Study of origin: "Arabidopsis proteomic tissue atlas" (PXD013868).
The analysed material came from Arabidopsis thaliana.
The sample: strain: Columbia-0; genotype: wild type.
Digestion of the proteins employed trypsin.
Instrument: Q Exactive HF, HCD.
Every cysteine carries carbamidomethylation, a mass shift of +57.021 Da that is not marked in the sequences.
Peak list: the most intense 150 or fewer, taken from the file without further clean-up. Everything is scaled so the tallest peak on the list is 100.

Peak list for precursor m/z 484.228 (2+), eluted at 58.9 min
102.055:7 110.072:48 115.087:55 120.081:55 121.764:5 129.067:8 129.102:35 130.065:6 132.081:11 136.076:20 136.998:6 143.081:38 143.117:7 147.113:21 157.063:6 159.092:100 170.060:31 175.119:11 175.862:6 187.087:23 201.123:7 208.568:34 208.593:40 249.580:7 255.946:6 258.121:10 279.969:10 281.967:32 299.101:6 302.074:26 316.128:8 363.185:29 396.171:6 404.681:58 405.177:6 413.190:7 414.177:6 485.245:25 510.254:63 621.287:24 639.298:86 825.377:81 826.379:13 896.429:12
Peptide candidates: {"AAWEFSEK": 0.99}
PTMs: none | Molecular formula: C45H62N10O14 | Monoisotopic mass: 966.4447 Da | Cleavages seen: 5 of 7 | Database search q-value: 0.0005 | Order not shown by the fragments: S6-E7
Annotated peaks: 147.113 is y1 | 363.185 is y3 | 510.254 is y4 | 639.298 is y5 | 825.377 is y6 | 413.190 is y6^2 | 143.081 is b2 | 129.102 is y1-18 | 621.287 is y5-18 | 404.681 is y6-17^2 | 115.087 is a2 | 258.121 is AW internal | 316.128 is WE internal | 102.055 is immonium E | 120.081 is immonium F | 159.092 is immonium W | 826.379 is y6 iso1